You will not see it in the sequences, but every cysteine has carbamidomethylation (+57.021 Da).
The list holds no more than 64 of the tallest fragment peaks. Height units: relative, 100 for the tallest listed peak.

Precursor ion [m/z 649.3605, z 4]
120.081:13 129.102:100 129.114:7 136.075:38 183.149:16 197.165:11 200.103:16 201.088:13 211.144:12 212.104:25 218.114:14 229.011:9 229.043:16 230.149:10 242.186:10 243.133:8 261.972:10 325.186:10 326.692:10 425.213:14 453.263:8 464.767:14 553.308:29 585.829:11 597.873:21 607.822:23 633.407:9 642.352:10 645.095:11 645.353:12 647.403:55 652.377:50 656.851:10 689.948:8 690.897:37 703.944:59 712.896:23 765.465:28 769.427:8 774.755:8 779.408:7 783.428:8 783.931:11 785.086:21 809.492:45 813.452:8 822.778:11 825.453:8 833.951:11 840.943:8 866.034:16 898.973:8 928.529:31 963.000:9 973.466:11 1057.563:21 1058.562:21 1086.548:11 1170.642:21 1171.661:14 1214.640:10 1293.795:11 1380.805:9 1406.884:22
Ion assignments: 425.21 y3 +YRS; 553.31 y4 +K; 652.38 y5 +V; 326.69 y5++; 765.47 y6 +I; 928.53 y7 +Y; 464.77 y7++; 1057.56 y8 +E; 1170.64 y9 +L; 585.83 y9++; 1380.81 y11 +PI; 690.90 y11++; 783.43 y14++ +GGA; 840.94 y15++ +D; 785.09 y21+++; 822.78 y22+++ +L; 242.19 b2 +KL; 1214.64 b12; 607.82 b12++; 712.90 b14++ +PI; 769.43 b15++ +L; 833.95 b16++ +E; 825.45 b16-NH3++; 645.10 precursor-NH3++++; 183.15 internal PI-CO; 211.14 internal PI; 230.15 internal TK; 243.13 internal LE; 129.11 immonium R; 136.08 immonium Y; 783.93 y14++ M+1; 1058.56 y8 M+1
Candidate peptides:
1) KLSITKQDDGGAPILEYIVKYRS	confident, 99%
Modifications: none; Molecular formula: C117H192N30O36; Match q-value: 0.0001; Protein: Neural cell adhesion molecule 2 (NCAM2, O15394); Stretches of unproven order: S3-D8, G10-A12, P13-I14, Y21-S23

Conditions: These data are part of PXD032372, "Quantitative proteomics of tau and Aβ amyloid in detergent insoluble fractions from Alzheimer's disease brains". Sample origin: Homo sapiens. Recorded for this sample: material: frontal cortex; clinical group: Alzheimer's disease. enzyme=Lys-N. Data were collected with HCD fragmentation on Orbitrap Eclipse.